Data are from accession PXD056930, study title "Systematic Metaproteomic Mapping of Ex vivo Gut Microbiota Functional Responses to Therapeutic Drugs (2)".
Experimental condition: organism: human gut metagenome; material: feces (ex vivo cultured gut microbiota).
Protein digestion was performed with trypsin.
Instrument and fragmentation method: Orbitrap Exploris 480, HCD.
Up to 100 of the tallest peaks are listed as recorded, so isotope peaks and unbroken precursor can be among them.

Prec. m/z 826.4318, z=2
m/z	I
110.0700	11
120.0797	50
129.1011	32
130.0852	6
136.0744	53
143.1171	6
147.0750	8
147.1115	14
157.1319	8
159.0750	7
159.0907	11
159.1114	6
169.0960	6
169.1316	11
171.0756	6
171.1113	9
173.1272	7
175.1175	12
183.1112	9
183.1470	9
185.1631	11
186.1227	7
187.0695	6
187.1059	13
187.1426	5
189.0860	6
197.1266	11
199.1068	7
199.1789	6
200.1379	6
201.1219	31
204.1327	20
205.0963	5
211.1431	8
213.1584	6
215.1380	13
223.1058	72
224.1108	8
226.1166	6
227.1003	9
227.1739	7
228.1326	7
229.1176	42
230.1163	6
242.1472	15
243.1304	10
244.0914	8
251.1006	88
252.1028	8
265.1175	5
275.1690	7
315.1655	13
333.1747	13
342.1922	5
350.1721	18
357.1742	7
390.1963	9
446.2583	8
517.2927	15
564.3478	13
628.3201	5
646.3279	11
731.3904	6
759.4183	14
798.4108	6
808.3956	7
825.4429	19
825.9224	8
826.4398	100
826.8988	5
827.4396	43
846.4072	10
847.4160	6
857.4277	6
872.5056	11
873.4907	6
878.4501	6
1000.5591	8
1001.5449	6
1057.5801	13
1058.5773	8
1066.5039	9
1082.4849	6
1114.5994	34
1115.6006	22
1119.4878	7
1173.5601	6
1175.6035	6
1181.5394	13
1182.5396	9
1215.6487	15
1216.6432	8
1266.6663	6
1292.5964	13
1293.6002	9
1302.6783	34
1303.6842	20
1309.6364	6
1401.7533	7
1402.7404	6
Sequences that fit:
- SYVSTGGGALLEAIEGK	confident
Modifications: none | Elemental formula: C72H118N18O26 | Calculated monoisotopic mass: 1650.8465 Da | Explained intensity: 49% | Bond coverage: 14 of 16 | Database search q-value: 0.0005 | Precursor neutral mass: 1650.849 Da | Peptide ends: one end was not made by the enzyme
Fragment assignments: 129.1011 (y1-H2O), 130.0852 (y1-NH3), 136.0744 (immonium Y), 147.1115 (y1), 159.0750 (internal-TG), 171.0756 (internal-ST-H2O), 186.1227 (y2-H2O), 187.0695 (internal-EG), 187.1059 (y2-NH3), 189.0860 (internal-ST), 199.1789 (internal-LL-CO), 204.1327 (y2), 215.1380 (internal-LE-CO), 223.1058 (a2), 224.1108 (a2 iso1), 227.1739 (internal-LL), 242.1472 (internal-GAL), 243.1304 (internal-LE), 251.1006 (b2), 252.1028 (b2 iso1), 315.1655 (y3-H2O), 333.1747 (y3), 350.1721 (b3), 446.2583 (y4), 517.2927 (y5), 628.3201 (y6-H2O), 646.3279 (y6), 759.4183 (y7), 872.5056 (y8), 1000.5591 (y10), 1057.5801 (y11), 1058.5773 (y11 iso1), 1114.5994 (y12), 1115.6006 (y12 iso1), 1215.6487 (y13), 1216.6432 (y13 iso1), 1302.6783 (y14), 1303.6842 (y14 iso1), 1401.7533 (y15)